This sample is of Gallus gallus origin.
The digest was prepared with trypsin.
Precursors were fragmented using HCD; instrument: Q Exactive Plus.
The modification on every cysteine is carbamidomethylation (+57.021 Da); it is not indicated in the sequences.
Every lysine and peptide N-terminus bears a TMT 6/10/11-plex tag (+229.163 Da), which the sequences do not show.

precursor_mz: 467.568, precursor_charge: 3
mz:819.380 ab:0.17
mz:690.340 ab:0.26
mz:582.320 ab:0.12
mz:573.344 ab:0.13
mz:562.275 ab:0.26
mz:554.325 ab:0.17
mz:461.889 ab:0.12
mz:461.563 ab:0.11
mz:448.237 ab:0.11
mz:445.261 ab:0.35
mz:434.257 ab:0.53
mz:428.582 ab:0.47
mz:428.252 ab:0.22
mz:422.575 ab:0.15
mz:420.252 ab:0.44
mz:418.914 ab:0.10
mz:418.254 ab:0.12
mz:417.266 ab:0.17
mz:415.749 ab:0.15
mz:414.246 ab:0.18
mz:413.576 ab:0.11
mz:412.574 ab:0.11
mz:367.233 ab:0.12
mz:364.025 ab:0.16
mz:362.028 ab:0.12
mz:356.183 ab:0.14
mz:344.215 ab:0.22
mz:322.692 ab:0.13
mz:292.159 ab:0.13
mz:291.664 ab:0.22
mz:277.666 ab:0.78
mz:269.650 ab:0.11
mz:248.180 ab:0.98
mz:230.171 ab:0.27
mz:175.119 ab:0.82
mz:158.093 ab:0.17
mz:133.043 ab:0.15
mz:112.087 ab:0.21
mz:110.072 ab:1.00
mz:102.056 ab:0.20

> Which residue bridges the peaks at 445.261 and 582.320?
The spacing comes out at 137.059. That corresponds to histidine (H), residue mass 137.059.

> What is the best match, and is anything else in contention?
1. NTHEQNCLR, high, 99%

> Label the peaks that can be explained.
immonium E	102.056
immonium H	110.072
immonium R-NH3	112.087
immonium C(cam)	133.043
y1-NH3+	158.093
y1+	175.119
tag ion	230.171
b3++	291.664
b1+	344.215
b4++	356.183
a2+	417.266
b2+	445.261
y3+	448.237
p-H2O+++	461.563
p-NH3+++	461.889
a3+	554.325
y4+	562.275
b3+	582.320
y5+	690.340
y6+	819.380

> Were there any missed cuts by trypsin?
None present.

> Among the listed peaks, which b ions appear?
b1, b2, b3 and b4.

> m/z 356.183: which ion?
Ion b4++ is the peak at m/z 356.183: the first 4 residues (NTHE), charge 2+.